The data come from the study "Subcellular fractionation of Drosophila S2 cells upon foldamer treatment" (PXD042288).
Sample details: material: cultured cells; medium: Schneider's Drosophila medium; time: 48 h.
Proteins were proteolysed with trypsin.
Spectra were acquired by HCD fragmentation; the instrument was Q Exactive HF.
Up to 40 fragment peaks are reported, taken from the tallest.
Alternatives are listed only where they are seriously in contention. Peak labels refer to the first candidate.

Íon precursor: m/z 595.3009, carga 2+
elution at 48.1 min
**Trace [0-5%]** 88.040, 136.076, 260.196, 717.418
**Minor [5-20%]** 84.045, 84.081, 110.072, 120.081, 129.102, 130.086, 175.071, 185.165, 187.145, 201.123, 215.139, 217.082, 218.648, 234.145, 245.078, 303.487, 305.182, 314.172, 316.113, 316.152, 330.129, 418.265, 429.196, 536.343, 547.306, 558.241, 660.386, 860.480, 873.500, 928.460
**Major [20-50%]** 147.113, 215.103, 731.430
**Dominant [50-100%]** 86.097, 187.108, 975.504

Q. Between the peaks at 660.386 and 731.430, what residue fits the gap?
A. Delta = 71.044; match: alanine (A) (residue mass 71.037).

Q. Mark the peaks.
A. 84.045 -> imm(E-H2O), 84.081 -> imm(K-NH3), 86.097 -> imm(L/I), 88.040 -> a1, 129.102 -> y1-H2O, 130.086 -> y1-NH3, 147.113 -> y1, 187.108 -> a2, 215.103 -> b2, 217.082 -> internal DE-CO, 234.145 -> y2, 245.078 -> internal DE, 305.182 -> y3, 314.172 -> internal EAL, 316.113 -> internal DEA, 330.129 -> b3, 418.265 -> y4, 429.196 -> internal DEAL, 547.306 -> y5, 660.386 -> y6, 731.430 -> y7, 860.480 -> y8, 975.504 -> y9

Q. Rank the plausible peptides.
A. DVDEALELASK (firm, 99%)

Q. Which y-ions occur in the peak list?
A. y1, y2, y3, y4, y5, y6, y7, y8 and y9.

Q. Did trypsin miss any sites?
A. No site was missed.

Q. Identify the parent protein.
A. Deoxyribonuclease TATDN1 (CG3358-RC, C9QP59), residues 58 to 68; the same sequence is also encoded elsewhere (other genes: 1).